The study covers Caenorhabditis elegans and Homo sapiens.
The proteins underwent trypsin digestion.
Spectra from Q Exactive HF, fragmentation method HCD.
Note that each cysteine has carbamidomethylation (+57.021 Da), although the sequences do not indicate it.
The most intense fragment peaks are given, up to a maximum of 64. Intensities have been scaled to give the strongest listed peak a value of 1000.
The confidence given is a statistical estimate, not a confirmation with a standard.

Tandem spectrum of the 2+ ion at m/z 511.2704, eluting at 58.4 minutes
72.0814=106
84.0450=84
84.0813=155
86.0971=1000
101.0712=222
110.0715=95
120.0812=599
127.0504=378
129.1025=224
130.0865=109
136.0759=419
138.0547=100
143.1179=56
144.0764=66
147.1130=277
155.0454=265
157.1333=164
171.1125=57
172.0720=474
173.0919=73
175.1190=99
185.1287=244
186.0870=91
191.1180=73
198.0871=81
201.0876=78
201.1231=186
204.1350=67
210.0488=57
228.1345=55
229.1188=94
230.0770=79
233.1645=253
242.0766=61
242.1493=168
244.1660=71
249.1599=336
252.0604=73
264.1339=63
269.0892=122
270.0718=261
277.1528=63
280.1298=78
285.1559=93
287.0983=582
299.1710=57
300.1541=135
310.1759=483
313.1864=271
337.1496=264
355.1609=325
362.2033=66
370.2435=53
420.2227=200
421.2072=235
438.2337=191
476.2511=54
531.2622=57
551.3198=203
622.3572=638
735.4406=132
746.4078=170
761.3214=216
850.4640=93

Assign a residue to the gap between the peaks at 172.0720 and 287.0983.
The spacing of 115.0263 matches aspartate (D), whose residue mass is 115.0269.

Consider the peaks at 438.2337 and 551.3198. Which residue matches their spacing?
The residue matching the gap of 113.0861 is leucine or isoleucine (L/I), residue mass 113.0841.

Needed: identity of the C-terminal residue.
Lysine, i.e. K.

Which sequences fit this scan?
GNDIALQYK, 0.99

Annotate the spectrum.
  147.1130 y1
  310.1759 y2
  438.2337 y3
  551.3198 y4
  622.3572 y5
  735.4406 y6
  850.4640 y7
  172.0720 b2
  287.0983 b3
  129.1025 y1-H2O
  130.0865 y1-NH3
  420.2227 y3-H2O
  421.2072 y3-NH3
  155.0454 b2-NH3
  269.0892 b3-H2O
  270.0718 b3-NH3
  144.0764 a2
  157.1333 int(IA-CO)
  185.1287 int(IA)
  201.1231 int(DI-CO)
  229.1188 int(DI)
  230.0770 int(ND)
  242.1493 int(LQ)
  300.1541 int(DIA)
  313.1864 int(ALQ)
  476.2511 int(ALQY)
  84.0450 imm. Q-NH3
  84.0813 imm. K-NH3
  86.0971 imm. L/I
  101.0712 imm. Q
  136.0759 imm. Y